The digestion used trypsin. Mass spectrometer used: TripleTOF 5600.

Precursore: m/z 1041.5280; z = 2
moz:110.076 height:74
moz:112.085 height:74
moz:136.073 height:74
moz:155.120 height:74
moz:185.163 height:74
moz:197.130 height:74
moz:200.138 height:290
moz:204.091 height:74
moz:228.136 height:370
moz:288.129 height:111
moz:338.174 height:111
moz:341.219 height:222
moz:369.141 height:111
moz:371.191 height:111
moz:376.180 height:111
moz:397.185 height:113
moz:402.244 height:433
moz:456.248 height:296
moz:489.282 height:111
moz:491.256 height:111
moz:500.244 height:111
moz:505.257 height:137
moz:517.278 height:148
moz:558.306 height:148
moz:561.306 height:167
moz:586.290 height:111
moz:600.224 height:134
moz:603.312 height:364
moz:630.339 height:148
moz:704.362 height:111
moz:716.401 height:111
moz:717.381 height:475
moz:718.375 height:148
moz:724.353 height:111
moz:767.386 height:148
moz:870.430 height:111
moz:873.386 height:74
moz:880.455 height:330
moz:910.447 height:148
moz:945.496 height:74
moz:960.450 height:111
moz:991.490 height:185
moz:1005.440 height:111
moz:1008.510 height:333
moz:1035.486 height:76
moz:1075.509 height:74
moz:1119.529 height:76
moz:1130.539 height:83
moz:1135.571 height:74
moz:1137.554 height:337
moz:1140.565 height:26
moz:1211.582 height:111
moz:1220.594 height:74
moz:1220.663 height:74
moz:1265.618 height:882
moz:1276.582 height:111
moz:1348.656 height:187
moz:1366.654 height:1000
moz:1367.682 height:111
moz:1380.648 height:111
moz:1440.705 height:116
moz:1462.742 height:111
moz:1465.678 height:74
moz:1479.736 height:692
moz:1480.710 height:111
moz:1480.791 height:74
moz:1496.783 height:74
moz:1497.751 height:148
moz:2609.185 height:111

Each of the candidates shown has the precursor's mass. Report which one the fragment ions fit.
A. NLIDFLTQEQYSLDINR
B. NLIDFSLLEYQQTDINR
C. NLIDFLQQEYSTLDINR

A, sequence NLIDFLTQEQYSLDINR.

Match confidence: high, 99%
Interpreted peaks: 136.073 = imm Y, 200.138 = a_2, 228.136 = b_2, 341.219 = b_3, 402.244 = y_3, 456.248 = b_4, 500.244 = y_4-NH3, 517.278 = y_4, 586.290 = b_5-NH3, 603.312 = b_5, 716.401 = b_6, 717.381 = y_6, 880.455 = y_7, 945.496 = b_8, 991.490 = y_8-NH3, 1008.510 = y_8, 1119.529 = y_9-H2O, 1137.554 = y_9, 1265.618 = y_10, 1348.656 = b_11-NH3, 1366.654 = y_11, 1462.742 = y_12-NH3, 1479.736 = y_12